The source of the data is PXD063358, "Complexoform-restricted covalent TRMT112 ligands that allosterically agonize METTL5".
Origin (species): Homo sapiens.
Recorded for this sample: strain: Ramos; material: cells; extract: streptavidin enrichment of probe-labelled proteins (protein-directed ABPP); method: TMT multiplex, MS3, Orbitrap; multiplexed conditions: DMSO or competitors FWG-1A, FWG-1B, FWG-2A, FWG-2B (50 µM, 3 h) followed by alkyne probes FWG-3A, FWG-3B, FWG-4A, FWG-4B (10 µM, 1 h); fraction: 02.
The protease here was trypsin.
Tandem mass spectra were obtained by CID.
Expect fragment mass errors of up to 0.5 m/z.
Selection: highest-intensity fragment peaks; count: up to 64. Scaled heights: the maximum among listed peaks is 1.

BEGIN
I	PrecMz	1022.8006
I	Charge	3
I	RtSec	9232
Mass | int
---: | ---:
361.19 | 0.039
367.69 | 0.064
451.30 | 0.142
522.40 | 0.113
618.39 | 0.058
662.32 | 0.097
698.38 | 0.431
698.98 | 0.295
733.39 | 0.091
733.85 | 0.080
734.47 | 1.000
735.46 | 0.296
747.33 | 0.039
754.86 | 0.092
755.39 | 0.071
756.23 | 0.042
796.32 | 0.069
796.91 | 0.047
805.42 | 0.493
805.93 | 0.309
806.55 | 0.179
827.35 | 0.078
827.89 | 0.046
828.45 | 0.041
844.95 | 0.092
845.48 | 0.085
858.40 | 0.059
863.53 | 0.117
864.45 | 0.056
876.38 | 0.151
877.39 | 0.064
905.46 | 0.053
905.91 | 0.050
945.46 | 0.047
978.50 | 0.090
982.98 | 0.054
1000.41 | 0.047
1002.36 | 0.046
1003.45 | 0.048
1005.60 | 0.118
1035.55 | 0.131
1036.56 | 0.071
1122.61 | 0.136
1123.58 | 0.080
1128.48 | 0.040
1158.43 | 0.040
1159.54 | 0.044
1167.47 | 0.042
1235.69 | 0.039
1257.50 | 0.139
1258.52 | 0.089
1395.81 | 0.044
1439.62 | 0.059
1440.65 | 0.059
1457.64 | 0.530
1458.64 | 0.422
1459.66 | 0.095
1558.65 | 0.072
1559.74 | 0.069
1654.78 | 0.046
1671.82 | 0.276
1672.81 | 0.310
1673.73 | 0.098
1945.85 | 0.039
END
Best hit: SEPPSEENEEESITLC(cam)LSGDEPDAK(tmtpro)
Match confidence: 0.99
PTMs: carbamidomethylation on C16 and a TMTpro tag on K25
Chemical formula: C120[13C]7H201N29[15N]2O54S
Precursor mass error: -1.0 ppm
Explained intensity: 68%
Bonds covered: 13 of 24
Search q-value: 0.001
From protein: Transcription regulator protein BACH2 (BACH2, Q9BYV9)
Protein's organism: Homo sapiens
Neutral mass: 3065.380 Da
Labelled peaks:
734.47  y4
1457.64  b13
805.42  y12^2+
698.38  y10^2+
1458.64  b13 13C
1672.81  b15 13C
735.46  y4 13C
1671.82  b15
451.30  y1
1257.50  b11
1122.61  y8
1035.55  y7
863.53  y5
522.40  y2
754.86  y11^2+
978.50  y6
1258.52  b11 13C
845.48  y5-H2O
1123.58  y8 13C
827.35  b15-H2O^2+
1558.65  b14
1036.56  y7 13C
1559.74  b14 13C
367.69  y4^2+
1439.62  b13-H2O
618.39  y9^2+
864.45  y5 13C
905.46  y14^2+
1654.78  b15-NH3
1395.81  y10
1128.48  b10
1235.69  y9